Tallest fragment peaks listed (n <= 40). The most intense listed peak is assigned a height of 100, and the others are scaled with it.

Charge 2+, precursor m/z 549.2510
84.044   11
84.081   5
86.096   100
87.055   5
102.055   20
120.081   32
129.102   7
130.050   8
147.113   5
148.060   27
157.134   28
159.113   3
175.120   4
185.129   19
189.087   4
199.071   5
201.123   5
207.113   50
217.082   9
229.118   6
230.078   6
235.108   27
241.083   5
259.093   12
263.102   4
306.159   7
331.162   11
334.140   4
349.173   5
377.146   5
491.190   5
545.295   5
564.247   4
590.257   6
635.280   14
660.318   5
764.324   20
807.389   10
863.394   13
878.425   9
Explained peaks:
ion	m/z
imm(E-H2O)	84.04
imm(E)	102.06
imm(F)	120.08
y_1	175.12
a_2	207.11
b_2	235.11
y_2	306.16
y_4	564.25
y_5	635.28
y_6	764.32
y_7	863.39
Candidates, best first:
1. SFVEAEEMR - 99%
Chemical formula: C46H72N12O17S
Precursor mass error: +1.4 ppm
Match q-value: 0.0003

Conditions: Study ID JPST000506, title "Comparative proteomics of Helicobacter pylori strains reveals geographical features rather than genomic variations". The sample: organism: Helicobacter pylori. Proteins were digested with trypsin.